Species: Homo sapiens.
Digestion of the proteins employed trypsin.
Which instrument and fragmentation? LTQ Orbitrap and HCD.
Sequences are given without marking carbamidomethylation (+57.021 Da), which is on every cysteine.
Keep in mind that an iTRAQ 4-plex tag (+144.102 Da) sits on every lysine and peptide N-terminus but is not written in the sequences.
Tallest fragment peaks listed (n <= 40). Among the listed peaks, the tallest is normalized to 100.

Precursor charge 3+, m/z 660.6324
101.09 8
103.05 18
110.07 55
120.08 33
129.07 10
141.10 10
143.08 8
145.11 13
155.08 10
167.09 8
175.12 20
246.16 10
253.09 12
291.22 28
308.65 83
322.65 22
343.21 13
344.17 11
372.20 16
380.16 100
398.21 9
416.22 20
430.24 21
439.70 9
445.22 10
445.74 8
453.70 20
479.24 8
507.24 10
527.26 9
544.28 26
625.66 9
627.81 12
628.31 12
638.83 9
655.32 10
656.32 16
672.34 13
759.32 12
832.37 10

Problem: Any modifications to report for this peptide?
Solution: No, none to report.

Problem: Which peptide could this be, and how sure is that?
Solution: TTCHDFLECQNSPAR 99%

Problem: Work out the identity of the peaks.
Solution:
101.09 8 ?
103.05 18 ?
110.07 55 imm. H
120.08 33 imm. F
129.07 10 ?
141.10 10 ?
143.08 8 ?
145.11 13 tag ion
155.08 10 ?
167.09 8 ?
175.12 20 y1
246.16 10 b1
253.09 12 int(HD)
291.22 28 ?
308.65 83 ?
322.65 22 b4++
343.21 13 y3
344.17 11 ?
372.20 16 ?
380.16 100 b5++
398.21 9 ?
416.22 20 ?
430.24 21 y4
439.70 9 ?
445.22 10 ?
445.74 8 ?
453.70 20 b6++
479.24 8 a3
507.24 10 b3
527.26 9 y5-NH3
544.28 26 y5
625.66 9 ?
627.81 12 ?
628.31 12 ?
638.83 9 ?
655.32 10 y6-NH3
656.32 16 ?
672.34 13 y6
759.32 12 b5
832.37 10 y7

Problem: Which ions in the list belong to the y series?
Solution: y1, y3, y4, y5, y6 and y7.